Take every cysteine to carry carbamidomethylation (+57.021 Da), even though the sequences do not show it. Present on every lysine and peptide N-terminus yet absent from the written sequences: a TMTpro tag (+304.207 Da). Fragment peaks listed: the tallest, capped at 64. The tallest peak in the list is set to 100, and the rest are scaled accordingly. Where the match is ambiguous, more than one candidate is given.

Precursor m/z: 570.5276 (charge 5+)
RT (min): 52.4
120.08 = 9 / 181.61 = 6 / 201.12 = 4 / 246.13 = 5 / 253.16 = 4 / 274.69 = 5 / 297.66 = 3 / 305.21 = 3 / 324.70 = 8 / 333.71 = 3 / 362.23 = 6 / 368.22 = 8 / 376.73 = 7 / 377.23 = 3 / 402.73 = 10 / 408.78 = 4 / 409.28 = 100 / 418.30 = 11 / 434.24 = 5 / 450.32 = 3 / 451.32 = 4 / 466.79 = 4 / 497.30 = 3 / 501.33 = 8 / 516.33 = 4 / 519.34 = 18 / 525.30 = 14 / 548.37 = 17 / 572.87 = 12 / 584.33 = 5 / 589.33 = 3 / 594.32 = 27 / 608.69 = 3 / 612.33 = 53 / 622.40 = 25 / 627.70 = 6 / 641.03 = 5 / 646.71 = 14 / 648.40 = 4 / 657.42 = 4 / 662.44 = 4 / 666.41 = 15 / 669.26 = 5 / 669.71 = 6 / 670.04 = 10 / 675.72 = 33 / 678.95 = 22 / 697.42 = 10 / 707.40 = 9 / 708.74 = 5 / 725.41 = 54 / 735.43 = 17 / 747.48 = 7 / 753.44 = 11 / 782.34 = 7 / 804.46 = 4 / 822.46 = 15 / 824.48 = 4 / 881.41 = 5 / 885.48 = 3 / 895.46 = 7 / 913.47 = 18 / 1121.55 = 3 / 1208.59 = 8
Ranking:
  GYSLVSGGTDNHLVLVDLRPK, 0.99
Modified residues: only the fixed ones; Chemical formula: C115[13C]14H212N30[15N]4O37; Calculated monoisotopic mass: 2847.6104 Da; Precursor error: -3.1 ppm; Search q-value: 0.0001; From protein: Serine hydroxymethyltransferase, mitochondrial (SHMT2, P34897); Residues: 369-389; Precursor neutral mass: 2847.602 Da
Assigned peaks: 409.28 = y4^2; 725.41 = b4; 612.33 = b3; 675.72 = y16^3; 594.32 = b3-18; 622.40 = y8^2; 678.95 = y9^2; 548.37 = y2; 646.71 = y15^3; 525.30 = b2; 572.87 = y7^2; 697.42 = a4; 707.40 = b4-18; 747.48 = y10^2; 362.23 = b1; 627.70 = y14^3; 708.74 = y17^3; 584.33 = a3; 274.69 = y2^2; 824.48 = b5; 516.33 = y6^2; 451.32 = y1; 201.12 = int(SL); 466.79 = y5^2; 305.21 = tag ion; 497.30 = a2; 608.69 = y13^3

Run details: Sampled organism(s): Homo sapiens. The sample: material: Merkel cell carcinoma cells. The peptides come from proteins digested with trypsin. Mass spectrometer: Orbitrap Eclipse. Fragmentation method: HCD.